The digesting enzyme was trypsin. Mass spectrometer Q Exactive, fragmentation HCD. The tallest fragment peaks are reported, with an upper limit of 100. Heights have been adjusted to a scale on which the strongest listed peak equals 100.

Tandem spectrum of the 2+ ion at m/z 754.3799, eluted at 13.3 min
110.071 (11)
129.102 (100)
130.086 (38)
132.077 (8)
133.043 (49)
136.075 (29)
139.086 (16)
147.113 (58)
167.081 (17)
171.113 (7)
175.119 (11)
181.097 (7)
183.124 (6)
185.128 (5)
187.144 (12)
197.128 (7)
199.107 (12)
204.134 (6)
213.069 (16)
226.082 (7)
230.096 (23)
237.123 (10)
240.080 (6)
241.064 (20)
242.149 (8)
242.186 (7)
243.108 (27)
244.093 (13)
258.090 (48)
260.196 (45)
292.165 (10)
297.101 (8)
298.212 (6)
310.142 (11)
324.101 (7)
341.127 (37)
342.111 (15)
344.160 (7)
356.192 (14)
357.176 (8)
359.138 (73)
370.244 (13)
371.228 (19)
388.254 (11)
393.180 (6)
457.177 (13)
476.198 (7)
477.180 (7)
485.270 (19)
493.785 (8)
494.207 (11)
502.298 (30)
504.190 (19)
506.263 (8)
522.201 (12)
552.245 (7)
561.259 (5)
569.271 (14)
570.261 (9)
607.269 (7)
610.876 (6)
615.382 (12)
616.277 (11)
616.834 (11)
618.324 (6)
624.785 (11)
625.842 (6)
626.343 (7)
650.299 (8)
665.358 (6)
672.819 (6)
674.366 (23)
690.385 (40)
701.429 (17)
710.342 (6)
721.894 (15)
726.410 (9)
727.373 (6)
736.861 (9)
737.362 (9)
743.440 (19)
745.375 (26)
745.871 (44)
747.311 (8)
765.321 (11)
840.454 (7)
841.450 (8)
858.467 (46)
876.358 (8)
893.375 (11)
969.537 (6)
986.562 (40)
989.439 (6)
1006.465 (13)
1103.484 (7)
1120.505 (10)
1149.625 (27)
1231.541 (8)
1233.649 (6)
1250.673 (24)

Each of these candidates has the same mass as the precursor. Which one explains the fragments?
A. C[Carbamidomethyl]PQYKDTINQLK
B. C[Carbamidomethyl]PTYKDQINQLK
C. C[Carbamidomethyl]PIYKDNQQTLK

It's B: C[Carbamidomethyl]PTYKDQINQLK.

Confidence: 99%
Matched peaks:
147.113 y1
260.196 y2
388.254 y3
502.298 y4
615.382 y5
743.440 y6
858.467 y7
986.562 y8
493.785 y8^2+
1149.625 y9
1250.673 y10
625.842 y10^2+
674.366 y11^2+
258.090 b2
359.138 b3
522.201 b4
650.299 b5
765.321 b6
893.375 b7
1006.465 b8
1120.505 b9
624.785 b10^2+
129.102 y1-18
130.086 y1-17
242.186 y2-18
370.244 y3-18
371.228 y3-17
485.270 y4-17
726.410 y6-17
840.454 y7-18
969.537 y8-17
1233.649 y10-17
616.834 y10-18^2+
665.358 y11-18^2+
240.080 b2-18
341.127 b3-18
504.190 b4-18
747.311 b6-18
876.358 b7-17
989.439 b8-17
1103.484 b9-17
552.245 b9-17^2+
1231.541 b10-17
616.277 b10-17^2+
672.819 b11-17^2+
133.043 a1
230.096 a2
494.207 a4
745.375 precursor-18^2+
745.871 precursor-17^2+
171.113 internal-PT-28
181.097 internal-PT-18
199.107 internal-PT
242.149 internal-QI
243.108 internal-NQ
244.093 internal-DQ
292.165 internal-YK
356.192 internal-QIN
357.176 internal-DQI
136.075 immonium Y
626.343 y10^2+ iso1